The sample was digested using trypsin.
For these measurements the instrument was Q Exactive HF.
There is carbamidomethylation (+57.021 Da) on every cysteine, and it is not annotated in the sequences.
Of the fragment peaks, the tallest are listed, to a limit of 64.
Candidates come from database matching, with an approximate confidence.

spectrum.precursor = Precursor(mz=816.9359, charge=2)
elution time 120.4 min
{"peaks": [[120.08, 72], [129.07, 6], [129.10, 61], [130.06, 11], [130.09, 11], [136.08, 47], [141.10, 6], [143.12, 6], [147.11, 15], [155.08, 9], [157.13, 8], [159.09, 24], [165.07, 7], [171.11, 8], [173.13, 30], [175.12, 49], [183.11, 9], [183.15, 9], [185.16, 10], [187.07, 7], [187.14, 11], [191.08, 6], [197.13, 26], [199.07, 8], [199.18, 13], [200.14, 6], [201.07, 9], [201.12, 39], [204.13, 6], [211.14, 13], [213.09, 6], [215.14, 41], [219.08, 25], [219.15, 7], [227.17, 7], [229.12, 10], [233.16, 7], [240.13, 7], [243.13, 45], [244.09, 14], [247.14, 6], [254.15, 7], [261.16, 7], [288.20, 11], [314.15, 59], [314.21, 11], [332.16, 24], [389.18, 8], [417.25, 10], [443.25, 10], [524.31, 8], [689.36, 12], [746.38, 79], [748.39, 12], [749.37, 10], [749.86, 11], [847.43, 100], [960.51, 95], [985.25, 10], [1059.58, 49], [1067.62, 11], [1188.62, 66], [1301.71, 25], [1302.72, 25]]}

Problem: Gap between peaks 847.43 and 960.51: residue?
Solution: Gap 113.08: leucine or isoleucine (L/I), residue mass 113.08.

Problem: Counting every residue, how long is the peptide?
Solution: Peptide length = 15 residues.

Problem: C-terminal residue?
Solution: Arginine (R).

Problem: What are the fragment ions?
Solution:
ion	m/z
y8	847.43
y9	960.51
y7	746.38
y11	1188.62
b3-H2O	314.15
y1	175.12
y10	1059.58
internal IE	243.13
internal LT	215.14
internal SI	201.12
internal SI-CO	173.13
internal LT-H2O	197.13
y12 isotope	1302.72
y12	1301.71
b2	219.08
b3	332.16
internal II-CO	199.18
y6	689.36
y2	288.20
internal LT-CO	187.14
internal SII	314.21
internal EV	229.12
internal SIIE	443.25
b2-H2O	201.07
internal SI-H2O	183.11
internal GE	187.07
internal II	227.17
a2	191.08

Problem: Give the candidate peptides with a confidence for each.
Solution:
1. MSIIEVLTGSQGEIR	99%

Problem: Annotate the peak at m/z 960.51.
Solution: m/z 960.51 is assigned as y9, that is, the last 9 residues (LTGSQGEIR), charge 1+.